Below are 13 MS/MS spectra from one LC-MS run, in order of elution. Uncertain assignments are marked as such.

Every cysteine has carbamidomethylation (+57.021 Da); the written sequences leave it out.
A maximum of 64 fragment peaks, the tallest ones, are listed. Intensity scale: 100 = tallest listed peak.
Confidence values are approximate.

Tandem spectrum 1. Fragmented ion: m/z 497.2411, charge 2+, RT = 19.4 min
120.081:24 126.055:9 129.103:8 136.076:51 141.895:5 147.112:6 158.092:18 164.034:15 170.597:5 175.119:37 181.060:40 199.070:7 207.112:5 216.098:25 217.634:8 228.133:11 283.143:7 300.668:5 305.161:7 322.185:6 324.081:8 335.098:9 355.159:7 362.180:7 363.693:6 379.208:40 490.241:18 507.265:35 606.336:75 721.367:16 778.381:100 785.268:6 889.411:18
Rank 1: SQGDVQGFR - 99%
Elemental formula: C41H64N14O15 | Calculated monoisotopic mass: 992.4676 Da | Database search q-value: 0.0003 | Precursor neutral mass: 992.468 Da
Peak assignments:
120.081 24 imm(F)
126.055 9 ?
129.103 8 ?
136.076 51 ?
141.895 5 ?
147.112 6 ?
158.092 18 y1-NH3
164.034 15 ?
170.597 5 ?
175.119 37 y1
181.060 40 ?
199.070 7 b2-NH3
207.112 5 ?
216.098 25 b2
217.634 8 ?
228.133 11 VQ internal
283.143 7 ?
300.668 5 ?
305.161 7 y2-NH3
322.185 6 y2
324.081 8 ?
335.098 9 ?
355.159 7 ?
362.180 7 y3-NH3
363.693 6 ?
379.208 40 y3
490.241 18 y4-NH3
507.265 35 y4
606.336 75 y5
721.367 16 y6
778.381 100 y7
785.268 6 ?
889.411 18 y8-NH3

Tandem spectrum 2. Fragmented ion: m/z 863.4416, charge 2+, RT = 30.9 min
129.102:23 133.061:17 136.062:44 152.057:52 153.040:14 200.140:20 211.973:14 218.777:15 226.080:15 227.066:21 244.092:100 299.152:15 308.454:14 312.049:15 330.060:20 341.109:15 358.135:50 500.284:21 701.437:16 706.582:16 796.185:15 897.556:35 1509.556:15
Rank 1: DQNIQDDPVALQNKK - 90%
Elemental formula: C72H120N22O27 | Calculated monoisotopic mass: 1724.8693 Da | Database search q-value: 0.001 | Precursor neutral mass: 1724.869 Da
Peak assignments:
129.102 23 y1-H2O
133.061 17 ?
136.062 44 ?
152.057 52 ?
153.040 14 ?
200.140 20 ?
211.973 14 ?
218.777 15 ?
226.080 15 b2-H2O
227.066 21 b2-NH3
244.092 100 b2
299.152 15 ?
308.454 14 ?
312.049 15 ?
330.060 20 ?
341.109 15 b3-NH3
358.135 50 b3
500.284 21 y4-NH3
701.437 16 y6
706.582 16 ?
796.185 15 ?
897.556 35 y8
1509.556 15 ?

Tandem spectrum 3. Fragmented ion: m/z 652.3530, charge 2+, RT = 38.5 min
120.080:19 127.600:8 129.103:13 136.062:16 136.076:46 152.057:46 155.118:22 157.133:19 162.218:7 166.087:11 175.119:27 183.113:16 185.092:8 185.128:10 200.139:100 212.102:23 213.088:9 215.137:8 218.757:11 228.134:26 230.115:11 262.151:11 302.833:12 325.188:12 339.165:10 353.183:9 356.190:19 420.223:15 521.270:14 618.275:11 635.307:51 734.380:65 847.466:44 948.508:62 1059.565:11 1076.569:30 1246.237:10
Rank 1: INQTLTSNAVSR - 70%; alternatively IQNTLTSNAVSR - 5%
Precursor neutral mass: 1302.691 Da
Peak assignments for the leading candidate:
120.080 19 ?
127.600 8 ?
129.103 13 ?
136.062 16 ?
136.076 46 ?
152.057 46 ?
155.118 22 ?
157.133 19 ?
162.218 7 ?
166.087 11 ?
175.119 27 y1
183.113 16 ?
185.092 8 ?
185.128 10 ?
200.139 100 a2
212.102 23 QT-H2O internal
213.088 9 ?
215.137 8 TL internal
218.757 11 ?
228.134 26 b2
230.115 11 QT internal
262.151 11 y2
302.833 12 ?
325.188 12 ?
339.165 10 b3-NH3
353.183 9 ?
356.190 19 b3
420.223 15 ?
521.270 14 ?
618.275 11 ?
635.307 51 ?
734.380 65 y7
847.466 44 y8
948.508 62 y9
1059.565 11 ?
1076.569 30 y10
1246.237 10 ?

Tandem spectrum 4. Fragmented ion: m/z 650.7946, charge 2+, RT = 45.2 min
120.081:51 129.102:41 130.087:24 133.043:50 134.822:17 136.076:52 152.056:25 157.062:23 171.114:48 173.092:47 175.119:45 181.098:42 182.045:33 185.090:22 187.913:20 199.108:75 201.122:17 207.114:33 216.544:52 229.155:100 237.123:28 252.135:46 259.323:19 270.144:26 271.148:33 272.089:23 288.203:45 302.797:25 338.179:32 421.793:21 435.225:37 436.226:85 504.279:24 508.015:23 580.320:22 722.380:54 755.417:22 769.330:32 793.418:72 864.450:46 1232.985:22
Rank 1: SSDM(+15.99)AAAFSELR - 99%
Elemental formula: C53H85N15O21S | Calculated monoisotopic mass: 1299.5765 Da | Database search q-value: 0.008 | Precursor neutral mass: 1299.575 Da
Peak assignments:
120.081 51 imm(F)
129.102 41 ?
130.087 24 ?
133.043 50 ?
134.822 17 ?
136.076 52 ?
152.056 25 ?
157.062 23 b2-H2O
171.114 48 ?
173.092 47 ?
175.119 45 y1
181.098 42 ?
182.045 33 ?
185.090 22 ?
187.913 20 ?
199.108 75 ?
201.122 17 ?
207.114 33 ?
216.544 52 ?
229.155 100 ?
237.123 28 ?
252.135 46 ?
259.323 19 ?
270.144 26 ?
271.148 33 ?
272.089 23 b3-H2O
288.203 45 y2
302.797 25 ?
338.179 32 ?
421.793 21 ?
435.225 37 ?
436.226 85 ?
504.279 24 y4
508.015 23 ?
580.320 22 ?
722.380 54 y6
755.417 22 ?
769.330 32 ?
793.418 72 y7
864.450 46 y8
1232.985 22 ?

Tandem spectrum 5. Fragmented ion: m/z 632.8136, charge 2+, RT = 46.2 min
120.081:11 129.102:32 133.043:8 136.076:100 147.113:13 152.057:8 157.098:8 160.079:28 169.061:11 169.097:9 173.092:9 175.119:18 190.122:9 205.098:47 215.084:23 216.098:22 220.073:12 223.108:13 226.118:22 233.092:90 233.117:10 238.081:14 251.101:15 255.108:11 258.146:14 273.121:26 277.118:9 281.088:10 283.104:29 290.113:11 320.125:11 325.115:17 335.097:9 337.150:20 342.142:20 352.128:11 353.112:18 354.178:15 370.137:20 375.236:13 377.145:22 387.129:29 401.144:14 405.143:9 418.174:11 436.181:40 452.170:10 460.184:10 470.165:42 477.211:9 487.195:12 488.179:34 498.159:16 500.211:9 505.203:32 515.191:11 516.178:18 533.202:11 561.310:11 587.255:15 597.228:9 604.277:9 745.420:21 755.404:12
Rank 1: MTATDLAADVTR - 90%
Elemental formula: C51H89N15O20S | Calculated monoisotopic mass: 1263.6129 Da | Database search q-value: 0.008 | Precursor neutral mass: 1263.613 Da
Peak assignments:
120.081 11 ?
129.102 32 ?
133.043 8 ?
136.076 100 ?
147.113 13 ?
152.057 8 ?
157.098 8 ?
160.079 28 ?
169.061 11 ?
169.097 9 ?
173.092 9 ?
175.119 18 y1
190.122 9 ?
205.098 47 a2
215.084 23 b2-H2O
216.098 22 ?
220.073 12 ?
223.108 13 ?
226.118 22 ?
233.092 90 b2
233.117 10 ?
238.081 14 ?
251.101 15 ?
255.108 11 ?
258.146 14 ?
273.121 26 ?
277.118 9 ?
281.088 10 ?
283.104 29 ?
290.113 11 ?
320.125 11 ?
325.115 17 ?
335.097 9 ?
337.150 20 ?
342.142 20 ?
352.128 11 ?
353.112 18 ?
354.178 15 ?
370.137 20 ?
375.236 13 y3
377.145 22 ?
387.129 29 ?
401.144 14 ?
405.143 9 ?
418.174 11 ?
436.181 40 ?
452.170 10 ?
460.184 10 ?
470.165 42 ?
477.211 9 ?
487.195 12 ?
488.179 34 ?
498.159 16 ?
500.211 9 ?
505.203 32 ?
515.191 11 ?
516.178 18 ?
533.202 11 ?
561.310 11 ?
587.255 15 ?
597.228 9 ?
604.277 9 ?
745.420 21 y7
755.404 12 ?

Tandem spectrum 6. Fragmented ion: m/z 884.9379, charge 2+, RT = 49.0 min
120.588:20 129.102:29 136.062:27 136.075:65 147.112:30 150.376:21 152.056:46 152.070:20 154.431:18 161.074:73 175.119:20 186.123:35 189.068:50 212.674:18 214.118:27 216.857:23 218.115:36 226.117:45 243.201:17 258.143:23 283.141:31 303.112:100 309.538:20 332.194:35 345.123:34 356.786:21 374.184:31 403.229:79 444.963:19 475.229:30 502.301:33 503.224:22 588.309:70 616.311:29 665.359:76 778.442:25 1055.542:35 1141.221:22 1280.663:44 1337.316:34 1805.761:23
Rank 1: GMNVSPQGGYLYVAGQK - 99%
Elemental formula: C78H121N21O24S | Calculated monoisotopic mass: 1767.8614 Da | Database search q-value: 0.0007 | Precursor neutral mass: 1767.861 Da
Peak assignments:
120.588 20 ?
129.102 29 y1-H2O
136.062 27 ?
136.075 65 imm(Y)
147.112 30 y1
150.376 21 ?
152.056 46 ?
152.070 20 ?
154.431 18 ?
161.074 73 a2
175.119 20 ?
186.123 35 NV-CO internal
189.068 50 b2
212.674 18 ?
214.118 27 NV internal
216.857 23 ?
218.115 36 ?
226.117 45 PQ internal
243.201 17 ?
258.143 23 y2-NH3
283.141 31 PQG internal
303.112 100 b3
309.538 20 ?
332.194 35 y3
345.123 34 ?
356.786 21 ?
374.184 31 ?
403.229 79 y4
444.963 19 ?
475.229 30 ?
502.301 33 y5
503.224 22 PQGGY internal
588.309 70 ?
616.311 29 PQGGYL internal
665.359 76 y6
778.442 25 y7
1055.542 35 y10
1141.221 22 ?
1280.663 44 y12
1337.316 34 ?
1805.761 23 ?

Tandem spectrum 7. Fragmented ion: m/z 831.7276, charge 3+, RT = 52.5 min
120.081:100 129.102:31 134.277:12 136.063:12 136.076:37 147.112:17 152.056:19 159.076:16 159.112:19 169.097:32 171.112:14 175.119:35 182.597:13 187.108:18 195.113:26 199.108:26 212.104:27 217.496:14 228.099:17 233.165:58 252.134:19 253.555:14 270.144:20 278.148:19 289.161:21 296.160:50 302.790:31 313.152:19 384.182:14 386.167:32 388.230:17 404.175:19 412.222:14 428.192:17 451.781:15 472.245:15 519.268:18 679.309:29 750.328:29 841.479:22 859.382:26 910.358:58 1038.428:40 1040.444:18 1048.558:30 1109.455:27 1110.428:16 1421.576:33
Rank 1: FLSSSAALPPTPNTAQCACMVNR - 90%
Elemental formula: C104H169N31O34S3 | Calculated monoisotopic mass: 2492.1610 Da | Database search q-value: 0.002 | Precursor neutral mass: 2492.161 Da
Peak assignments:
120.081 100 imm(F)
129.102 31 ?
134.277 12 ?
136.063 12 ?
136.076 37 ?
147.112 17 ?
152.056 19 ?
159.076 16 ?
159.112 19 ?
169.097 32 ?
171.112 14 ?
175.119 35 y1
182.597 13 ?
187.108 18 ?
195.113 26 ?
199.108 26 ?
212.104 27 ?
217.496 14 ?
228.099 17 ?
233.165 58 a2
252.134 19 ?
253.555 14 ?
270.144 20 ?
278.148 19 PPT-H2O internal
289.161 21 y2
296.160 50 PPT internal
302.790 31 ?
313.152 19 TPN internal
384.182 14 ?
386.167 32 ?
388.230 17 y3
404.175 19 ?
412.222 14 ?
428.192 17 ?
451.781 15 ?
472.245 15 ?
519.268 18 y4
679.309 29 y5
750.328 29 y6
841.479 22 ?
859.382 26 ?
910.358 58 y7
1038.428 40 y8
1040.444 18 ?
1048.558 30 ?
1109.455 27 y9
1110.428 16 ?
1421.576 33 ?

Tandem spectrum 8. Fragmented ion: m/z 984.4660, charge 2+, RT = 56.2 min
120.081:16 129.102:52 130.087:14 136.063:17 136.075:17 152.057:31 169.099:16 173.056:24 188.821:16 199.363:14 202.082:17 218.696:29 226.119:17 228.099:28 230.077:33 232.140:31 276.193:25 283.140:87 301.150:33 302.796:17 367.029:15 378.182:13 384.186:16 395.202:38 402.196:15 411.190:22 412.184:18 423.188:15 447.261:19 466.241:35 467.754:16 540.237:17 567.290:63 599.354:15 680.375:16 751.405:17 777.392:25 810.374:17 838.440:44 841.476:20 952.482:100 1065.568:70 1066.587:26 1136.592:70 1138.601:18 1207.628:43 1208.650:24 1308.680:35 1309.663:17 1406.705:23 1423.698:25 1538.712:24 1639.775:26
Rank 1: GDGVTDDTAAINSAITAYGR - 99%
Elemental formula: C81H130N24O33 | Calculated monoisotopic mass: 1966.9232 Da | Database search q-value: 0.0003 | Precursor neutral mass: 1966.917 Da
Peak assignments:
120.081 16 ?
129.102 52 ?
130.087 14 ?
136.063 17 ?
136.075 17 imm(Y)
152.057 31 ?
169.099 16 ?
173.056 24 b2
188.821 16 ?
199.363 14 ?
202.082 17 a3
218.696 29 ?
226.119 17 ?
228.099 28 ?
230.077 33 b3
232.140 31 y2
276.193 25 ?
283.140 87 ?
301.150 33 ?
302.796 17 ?
367.029 15 ?
378.182 13 y3-NH3
384.186 16 ?
395.202 38 y3
402.196 15 ?
411.190 22 ?
412.184 18 b5-H2O
423.188 15 ?
447.261 19 ?
466.241 35 y4
467.754 16 ?
540.237 17 ?
567.290 63 y5
599.354 15 ?
680.375 16 y6
751.405 17 y7
777.392 25 ?
810.374 17 ?
838.440 44 y8
841.476 20 ?
952.482 100 y9
1065.568 70 y10
1066.587 26 ?
1136.592 70 y11
1138.601 18 ?
1207.628 43 y12
1208.650 24 ?
1308.680 35 y13
1309.663 17 ?
1406.705 23 y14-NH3
1423.698 25 y14
1538.712 24 ?
1639.775 26 y16

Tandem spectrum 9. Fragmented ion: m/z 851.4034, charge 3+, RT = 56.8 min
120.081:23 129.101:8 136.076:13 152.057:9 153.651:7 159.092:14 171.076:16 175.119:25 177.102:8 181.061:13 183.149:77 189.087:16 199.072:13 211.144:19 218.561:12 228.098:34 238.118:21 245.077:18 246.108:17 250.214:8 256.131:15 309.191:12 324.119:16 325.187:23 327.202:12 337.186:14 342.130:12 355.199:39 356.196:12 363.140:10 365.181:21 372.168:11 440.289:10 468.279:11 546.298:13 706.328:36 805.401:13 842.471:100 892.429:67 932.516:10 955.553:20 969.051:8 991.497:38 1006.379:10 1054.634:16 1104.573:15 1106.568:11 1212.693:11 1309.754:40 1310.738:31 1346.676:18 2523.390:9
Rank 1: EDPINWANEHNQLVSVCNSGLR - 90%
Elemental formula: C107H166N34O37S | Calculated monoisotopic mass: 2551.1874 Da | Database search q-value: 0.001 | Precursor neutral mass: 2551.188 Da
Peak assignments:
120.081 23 ?
129.101 8 ?
136.076 13 ?
152.057 9 ?
153.651 7 ?
159.092 14 imm(W)
171.076 16 ?
175.119 25 y1
177.102 8 ?
181.061 13 ?
183.149 77 ?
189.087 16 ?
199.072 13 ?
211.144 19 ?
218.561 12 ?
228.098 34 ?
238.118 21 ?
245.077 18 b2
246.108 17 ?
250.214 8 ?
256.131 15 ?
309.191 12 ?
324.119 16 b3-H2O
325.187 23 PIN internal
327.202 12 ?
337.186 14 ?
342.130 12 b3
355.199 39 ?
356.196 12 ?
363.140 10 ?
365.181 21 ?
372.168 11 NWA internal
440.289 10 ?
468.279 11 ?
546.298 13 y5
706.328 36 y6
805.401 13 y7
842.471 100 ?
892.429 67 y8
932.516 10 ?
955.553 20 ?
969.051 8 ?
991.497 38 y9
1006.379 10 ?
1054.634 16 ?
1104.573 15 y10
1106.568 11 ?
1212.693 11 ?
1309.754 40 ?
1310.738 31 ?
1346.676 18 y12
2523.390 9 ?

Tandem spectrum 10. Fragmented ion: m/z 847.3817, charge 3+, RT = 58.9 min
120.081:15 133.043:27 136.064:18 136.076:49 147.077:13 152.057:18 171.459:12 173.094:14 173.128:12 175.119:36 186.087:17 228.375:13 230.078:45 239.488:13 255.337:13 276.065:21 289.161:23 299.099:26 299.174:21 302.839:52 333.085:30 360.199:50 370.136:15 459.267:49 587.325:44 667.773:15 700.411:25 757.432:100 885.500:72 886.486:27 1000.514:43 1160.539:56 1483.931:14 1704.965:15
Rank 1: DNSATDNYVAESICDGAGLQVANR - 90%
Elemental formula: C102H162N32O42S | Calculated monoisotopic mass: 2539.1245 Da | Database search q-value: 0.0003 | Precursor neutral mass: 2539.123 Da
Peak assignments:
120.081 15 ?
133.043 27 imm(C(cam))
136.064 18 ?
136.076 49 imm(Y)
147.077 13 ?
152.057 18 ?
171.459 12 ?
173.094 14 AT internal
173.128 12 ?
175.119 36 y1
186.087 17 AN internal
228.375 13 ?
230.078 45 b2
239.488 13 ?
255.337 13 ?
276.065 21 CD internal
289.161 23 y2
299.099 26 b3-H2O
299.174 21 ?
302.839 52 ?
333.085 30 CDG internal
360.199 50 y3
370.136 15 b4-H2O
459.267 49 y4
587.325 44 y5
667.773 15 ?
700.411 25 y6
757.432 100 y7
885.500 72 y9
886.486 27 ?
1000.514 43 y10
1160.539 56 y11
1483.931 14 ?
1704.965 15 ?

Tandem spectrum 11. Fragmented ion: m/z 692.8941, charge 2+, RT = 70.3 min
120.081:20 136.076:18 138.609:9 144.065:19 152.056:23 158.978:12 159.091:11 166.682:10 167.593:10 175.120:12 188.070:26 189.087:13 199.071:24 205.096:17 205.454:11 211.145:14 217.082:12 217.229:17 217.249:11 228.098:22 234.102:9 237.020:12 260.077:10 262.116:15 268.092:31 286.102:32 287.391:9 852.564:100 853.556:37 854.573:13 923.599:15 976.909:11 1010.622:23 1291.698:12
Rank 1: DTSASAPLLAGLLR - 90%
Elemental formula: C60H105N17O20 | Calculated monoisotopic mass: 1383.7722 Da | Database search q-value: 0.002 | Precursor neutral mass: 1383.774 Da
Peak assignments:
120.081 20 ?
136.076 18 ?
138.609 9 ?
144.065 19 ?
152.056 23 ?
158.978 12 ?
159.091 11 ?
166.682 10 ?
167.593 10 ?
175.120 12 y1
188.070 26 ?
189.087 13 a2
199.071 24 b2-H2O
205.096 17 ?
205.454 11 ?
211.145 14 ?
217.082 12 b2
217.229 17 ?
217.249 11 ?
228.098 22 ?
234.102 9 ?
237.020 12 ?
260.077 10 ?
262.116 15 ?
268.092 31 ?
286.102 32 b3-H2O
287.391 9 ?
852.564 100 y8
853.556 37 ?
854.573 13 ?
923.599 15 y9
976.909 11 ?
1010.622 23 y10
1291.698 12 ?

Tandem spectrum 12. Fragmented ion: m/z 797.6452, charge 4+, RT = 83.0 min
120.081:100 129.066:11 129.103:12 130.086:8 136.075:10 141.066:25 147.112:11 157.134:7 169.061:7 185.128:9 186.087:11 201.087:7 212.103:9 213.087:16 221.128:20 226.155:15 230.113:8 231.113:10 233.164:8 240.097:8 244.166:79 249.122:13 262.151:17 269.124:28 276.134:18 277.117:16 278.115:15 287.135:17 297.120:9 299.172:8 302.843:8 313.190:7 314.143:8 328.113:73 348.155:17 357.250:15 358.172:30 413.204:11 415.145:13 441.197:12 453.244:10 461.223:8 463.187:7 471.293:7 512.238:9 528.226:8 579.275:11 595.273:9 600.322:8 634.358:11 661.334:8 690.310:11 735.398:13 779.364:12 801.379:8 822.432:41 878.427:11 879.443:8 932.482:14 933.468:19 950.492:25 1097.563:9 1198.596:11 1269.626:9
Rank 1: GTQALFEALGQQFSPDDLATFQSTYNLPK - 90%
Elemental formula: C144H215N35O47 | Calculated monoisotopic mass: 3186.5510 Da | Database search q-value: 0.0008 | Precursor neutral mass: 3186.552 Da
Peak assignments:
120.081 100 imm(F)
129.066 11 ?
129.103 12 y1-H2O
130.086 8 y1-NH3
136.075 10 imm(Y)
141.066 25 b2-H2O
147.112 11 y1
157.134 7 AL-CO internal
169.061 7 ?
185.128 9 AL internal
186.087 11 GQ internal
201.087 7 EA internal
212.103 9 TQ-H2O internal
213.087 16 PD internal
221.128 20 TF-CO internal
226.155 15 y2-H2O
230.113 8 TQ internal
231.113 10 TF-H2O internal
233.164 8 ?
240.097 8 ?
244.166 79 y2
249.122 13 TF internal
262.151 17 ?
269.124 28 b3-H2O
276.134 18 QF internal
277.117 16 FE internal
278.115 15 YN internal
287.135 17 b3
297.120 9 ?
299.172 8 LGQ internal
302.843 8 ?
313.190 7 ?
314.143 8 ?
328.113 73 PDD internal
348.155 17 FEA internal
357.250 15 y3
358.172 30 b4
413.204 11 ?
415.145 13 SPDD internal
441.197 12 PDDL internal
453.244 10 b5-H2O
461.223 8 ?
463.187 7 ?
471.293 7 y4
512.238 9 PDDLA internal
528.226 8 ?
579.275 11 ?
595.273 9 ?
600.322 8 b6-H2O
634.358 11 y5
661.334 8 ?
690.310 11 ?
735.398 13 y6
779.364 12 ?
801.379 8 b8-NH3
822.432 41 y7
878.427 11 ?
879.443 8 ?
932.482 14 y8-H2O
933.468 19 y8-NH3
950.492 25 y8
1097.563 9 y9
1198.596 11 y10
1269.626 9 ?

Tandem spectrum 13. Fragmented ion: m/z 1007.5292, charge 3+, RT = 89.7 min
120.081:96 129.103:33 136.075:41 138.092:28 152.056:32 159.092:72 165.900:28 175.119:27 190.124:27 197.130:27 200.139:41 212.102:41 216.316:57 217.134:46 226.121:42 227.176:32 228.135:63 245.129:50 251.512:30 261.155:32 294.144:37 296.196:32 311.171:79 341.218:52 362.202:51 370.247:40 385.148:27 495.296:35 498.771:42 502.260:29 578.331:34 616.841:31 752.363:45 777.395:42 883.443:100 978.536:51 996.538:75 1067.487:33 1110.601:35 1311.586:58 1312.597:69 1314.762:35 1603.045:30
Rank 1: NPVLATTADILLINIFPFWEGTTMTNK - 90%
Elemental formula: C140H218N32O40S | Calculated monoisotopic mass: 3019.5729 Da | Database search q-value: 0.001 | Precursor neutral mass: 3019.566 Da
Peak assignments:
120.081 96 imm(F)
129.103 33 y1-H2O
136.075 41 ?
138.092 28 ?
152.056 32 ?
159.092 72 imm(W)
165.900 28 ?
175.119 27 ?
190.124 27 ?
197.130 27 PV internal
200.139 41 IN-CO internal
212.102 41 b2
216.316 57 ?
217.134 46 FP-CO internal
226.121 42 ?
227.176 32 IL internal
228.135 63 IN internal
245.129 50 FP internal
251.512 30 ?
261.155 32 y2
294.144 37 b3-NH3
296.196 32 ?
311.171 79 b3
341.218 52 LIN internal
362.202 51 y3
370.247 40 ?
385.148 27 ?
495.296 35 b5
498.771 42 ?
502.260 29 ?
578.331 34 b6-H2O
616.841 31 ?
752.363 45 y7
777.395 42 ?
883.443 100 b9
978.536 51 b10-H2O
996.538 75 b10
1067.487 33 y9
1110.601 35 ?
1311.586 58 y11
1312.597 69 y11 M+1
1314.762 35 ?
1603.045 30 ?

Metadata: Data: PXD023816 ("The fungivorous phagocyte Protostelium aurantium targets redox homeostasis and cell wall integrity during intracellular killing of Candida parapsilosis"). The study covers Lodderomyces parapsilosis and Planoprotostelium fungivorum. Peptides were produced with trypsin as the protease. Tandem mass spectra were obtained on Q Exactive HF.